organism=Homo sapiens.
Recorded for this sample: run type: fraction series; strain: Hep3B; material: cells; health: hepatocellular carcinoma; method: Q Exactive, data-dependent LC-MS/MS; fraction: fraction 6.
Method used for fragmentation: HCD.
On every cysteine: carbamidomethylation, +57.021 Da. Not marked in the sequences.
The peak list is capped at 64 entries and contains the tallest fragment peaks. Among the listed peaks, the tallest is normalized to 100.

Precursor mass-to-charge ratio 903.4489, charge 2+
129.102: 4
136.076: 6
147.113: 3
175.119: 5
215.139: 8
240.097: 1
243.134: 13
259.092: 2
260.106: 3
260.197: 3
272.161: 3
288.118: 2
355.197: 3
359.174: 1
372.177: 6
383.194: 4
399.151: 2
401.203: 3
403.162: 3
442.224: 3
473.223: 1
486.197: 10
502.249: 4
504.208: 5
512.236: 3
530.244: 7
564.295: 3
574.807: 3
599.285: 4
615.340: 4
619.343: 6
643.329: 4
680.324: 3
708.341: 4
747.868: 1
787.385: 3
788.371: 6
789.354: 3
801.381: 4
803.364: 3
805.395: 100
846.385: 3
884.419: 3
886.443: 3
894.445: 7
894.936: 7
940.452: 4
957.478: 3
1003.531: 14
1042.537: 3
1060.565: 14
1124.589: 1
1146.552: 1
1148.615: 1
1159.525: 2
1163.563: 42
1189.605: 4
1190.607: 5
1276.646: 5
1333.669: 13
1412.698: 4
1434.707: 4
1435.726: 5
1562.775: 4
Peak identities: y1 175.119; y5 564.295; y7 708.341; y8 805.395; y10 1003.531; y11 1163.563; y12 1276.646; y13 1333.669; y14 1434.707; b2 243.134; b3 372.177; b4 473.223; b5 530.244; b6 643.329; b7 803.364; y8-H2O 787.385; y8-NH3 788.371; y9-H2O 886.443; b5-H2O 512.236; b8-H2O 884.419; a2 215.139; a5 502.249; parent-H2O²⁺ 894.445; parent-NH3²⁺ 894.936; EE internal 259.092; CV internal 260.106; TGI internal 272.161; ETG internal 288.118; CVV internal 359.174; ETGI internal 401.203
Proposed sequence: LEETGICVVPGSGFGQR [firm]
PTMs: only the fixed ones; Elemental formula: C77H124N22O26S; Calculated monoisotopic mass: 1804.8778 Da; Matched intensity: 68%; Neutral mass: 1804.883 Da